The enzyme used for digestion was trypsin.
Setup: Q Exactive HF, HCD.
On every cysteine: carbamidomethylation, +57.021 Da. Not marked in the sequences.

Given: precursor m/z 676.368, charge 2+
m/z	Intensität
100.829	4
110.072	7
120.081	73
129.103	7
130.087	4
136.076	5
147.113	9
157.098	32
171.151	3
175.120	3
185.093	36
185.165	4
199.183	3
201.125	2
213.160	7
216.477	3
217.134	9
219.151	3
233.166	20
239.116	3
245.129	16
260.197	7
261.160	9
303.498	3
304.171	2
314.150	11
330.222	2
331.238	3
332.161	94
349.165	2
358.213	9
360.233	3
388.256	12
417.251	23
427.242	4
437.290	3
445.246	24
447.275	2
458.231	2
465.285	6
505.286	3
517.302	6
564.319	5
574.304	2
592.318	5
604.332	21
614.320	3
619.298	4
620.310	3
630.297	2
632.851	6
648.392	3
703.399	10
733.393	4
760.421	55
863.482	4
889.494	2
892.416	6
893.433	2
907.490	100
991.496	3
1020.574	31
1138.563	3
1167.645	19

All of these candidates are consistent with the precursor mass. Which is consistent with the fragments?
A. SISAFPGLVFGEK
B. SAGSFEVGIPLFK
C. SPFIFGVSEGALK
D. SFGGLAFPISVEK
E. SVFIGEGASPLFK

It's C: SPFIFGVSEGALK.

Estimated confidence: almost certain, 99%
Explained peaks:
147.11 y1
260.20 y2
331.24 y3
388.26 y4
517.30 y5
604.33 y6
703.40 y7
760.42 y8
907.49 y9
1020.57 y10
1167.65 y11
632.85 y12++
185.09 b2
332.16 b3
445.25 b4
592.32 b5
129.10 y1-H2O
130.09 y1-NH3
314.15 b3-H2O
574.30 b5-H2O
157.10 a2
417.25 a4
564.32 a5
217.13 internal PF-CO
233.17 internal FI-CO
245.13 internal PF
261.16 internal FI
358.21 internal PFI
505.29 internal PFIF
120.08 immonium F